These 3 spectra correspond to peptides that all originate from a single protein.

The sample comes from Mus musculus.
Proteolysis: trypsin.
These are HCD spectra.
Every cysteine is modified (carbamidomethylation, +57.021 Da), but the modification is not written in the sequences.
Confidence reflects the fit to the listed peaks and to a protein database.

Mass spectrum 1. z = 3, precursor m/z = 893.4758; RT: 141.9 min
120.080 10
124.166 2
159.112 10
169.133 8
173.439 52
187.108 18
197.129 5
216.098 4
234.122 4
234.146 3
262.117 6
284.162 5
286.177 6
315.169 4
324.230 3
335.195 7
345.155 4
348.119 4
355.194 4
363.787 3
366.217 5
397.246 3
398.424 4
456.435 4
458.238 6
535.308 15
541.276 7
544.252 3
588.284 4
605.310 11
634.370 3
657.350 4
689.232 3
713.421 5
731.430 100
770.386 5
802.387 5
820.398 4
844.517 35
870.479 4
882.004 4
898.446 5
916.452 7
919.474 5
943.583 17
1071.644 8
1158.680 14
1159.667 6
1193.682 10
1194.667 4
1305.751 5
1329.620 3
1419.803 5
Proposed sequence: SVVSWGTAQPVFNFSQVIPVSLTSK 0.99
Annotated peaks:
- immonium F, 120.080
- a2, 159.112
- internal-PV-CO, 169.133
- b2, 187.108
- internal-PV, 197.129
- internal-SQ, 216.098
- internal-FN-CO, 234.122
- y2, 234.146
- internal-FN, 262.117
- internal-PVS, 284.162
- b3, 286.177
- internal-SQV, 315.169
- y3, 335.195
- internal-WGT, 345.155
- b4-H2O, 355.194
- y7^2+, 366.217
- internal-IPVS, 397.246
- internal-PVFN, 458.238
- y5, 535.308
- b5-H2O, 541.276
- internal-PVFNF, 605.310
- y6, 634.370
- y7-H2O, 713.421
- y7, 731.430
- b8-H2O, 770.386
- y8, 844.517
- y16^2+, 882.004
- b9-H2O, 898.446
- b9, 916.452
- y9, 943.583
- y10, 1071.644
- y11, 1158.680
- y12, 1305.751
- y13, 1419.803

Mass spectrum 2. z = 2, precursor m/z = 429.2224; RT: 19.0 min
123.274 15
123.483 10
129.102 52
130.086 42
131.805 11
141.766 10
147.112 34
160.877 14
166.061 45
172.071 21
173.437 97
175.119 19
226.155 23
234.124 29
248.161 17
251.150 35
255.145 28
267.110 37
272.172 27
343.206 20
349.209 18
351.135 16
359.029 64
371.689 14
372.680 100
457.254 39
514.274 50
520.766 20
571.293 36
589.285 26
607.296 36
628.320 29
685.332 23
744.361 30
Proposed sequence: IHEETTK 0.98
Annotated peaks:
- y1-H2O, 129.102
- y1-NH3, 130.086
- y1, 147.112
- y2, 248.161
- b2, 251.150
- y3, 349.209
- y6^2+, 372.680
- y5-H2O, 589.285
- y5, 607.296
- y6, 744.361
Apparently also in the isolation window: GGGGGGGGGAPR (2+), giving b3 172.071, y1 175.119, y2 272.172, y5 457.254, y6 514.274, y7 571.293, y8 628.320

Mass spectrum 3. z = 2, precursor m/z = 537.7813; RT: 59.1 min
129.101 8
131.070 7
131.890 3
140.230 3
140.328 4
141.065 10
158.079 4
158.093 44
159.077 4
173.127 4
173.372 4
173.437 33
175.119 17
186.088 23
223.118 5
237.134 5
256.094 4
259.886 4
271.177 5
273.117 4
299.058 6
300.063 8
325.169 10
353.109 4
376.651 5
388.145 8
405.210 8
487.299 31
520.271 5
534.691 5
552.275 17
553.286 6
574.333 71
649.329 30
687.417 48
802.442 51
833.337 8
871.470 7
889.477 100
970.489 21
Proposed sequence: NASDLSGAALR 0.99
Annotated peaks:
- internal-AS-H2O, 141.065
- a2, 158.093
- internal-AS, 159.077
- y1, 175.119
- b2, 186.088
- b3-NH3, 256.094
- y2-NH3, 271.177
- b3, 273.117
- b4, 388.145
- y5, 487.299
- y6, 574.333
- y7, 687.417
- y8, 802.442
- y9-H2O, 871.470
- y9, 889.477

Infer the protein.
C2 domain-containing protein 3 (C2cd3, Q52KB6).